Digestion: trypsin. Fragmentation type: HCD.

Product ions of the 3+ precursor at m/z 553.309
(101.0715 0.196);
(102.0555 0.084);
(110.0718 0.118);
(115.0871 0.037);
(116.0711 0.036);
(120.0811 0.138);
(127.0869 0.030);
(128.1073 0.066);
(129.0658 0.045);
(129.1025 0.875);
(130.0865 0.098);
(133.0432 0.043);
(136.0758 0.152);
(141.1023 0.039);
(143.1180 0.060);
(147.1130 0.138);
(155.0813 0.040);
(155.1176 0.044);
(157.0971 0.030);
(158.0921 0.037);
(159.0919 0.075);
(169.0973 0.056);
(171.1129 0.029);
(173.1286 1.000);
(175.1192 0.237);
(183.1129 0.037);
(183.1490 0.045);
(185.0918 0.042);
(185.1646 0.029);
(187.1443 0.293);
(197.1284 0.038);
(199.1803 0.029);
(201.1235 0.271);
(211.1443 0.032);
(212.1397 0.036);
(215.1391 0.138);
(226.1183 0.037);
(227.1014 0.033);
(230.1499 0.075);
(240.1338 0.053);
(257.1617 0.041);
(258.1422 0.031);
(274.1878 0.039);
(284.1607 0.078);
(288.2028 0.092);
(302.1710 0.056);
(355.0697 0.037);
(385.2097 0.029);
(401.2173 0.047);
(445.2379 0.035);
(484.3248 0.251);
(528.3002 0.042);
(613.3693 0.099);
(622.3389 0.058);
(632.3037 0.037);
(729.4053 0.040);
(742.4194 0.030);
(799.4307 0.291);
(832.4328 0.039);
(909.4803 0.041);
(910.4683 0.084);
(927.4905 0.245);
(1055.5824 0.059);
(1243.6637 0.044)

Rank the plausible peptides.
TVTLSTKQGEEPLVR (very high)

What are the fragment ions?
{"101.0715": "imm. Q", "102.0555": "imm. E", "158.0921": "y(1)-NH3", "173.1286": "a(2)", "175.1192": "y(1)", "183.1129": "b(2)-H2O", "183.1490": "int PL-CO", "187.1443": "int TL-CO", "197.1284": "int TL-H2O", "201.1235": "b(2)", "211.1443": "int PL", "212.1397": "int TK-H2O", "215.1391": "int TL", "227.1014": "int EP", "230.1499": "int TK", "257.1617": "y(2)-NH3", "274.1878": "y(2)", "284.1607": "b(3)-H2O", "302.1710": "b(3)", "445.2379": "int STKQ", "484.3248": "y(4)", "528.3002": "y(9)²⁺", "613.3693": "y(5)", "622.3389": "y(11)²⁺", "729.4053": "y(13)²⁺", "799.4307": "y(7)", "909.4803": "y(8)-H2O", "910.4683": "y(8)-NH3", "927.4905": "y(8)", "1055.5824": "y(9)", "1243.6637": "y(11)"}

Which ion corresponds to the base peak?
Ion: a(2). m/z: 173.1286. Corresponds to the first 2 residues (TV), charge 1+, minus CO.

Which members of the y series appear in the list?
y1, y2, y4, y5, y7, y8, y9, y11 and y13.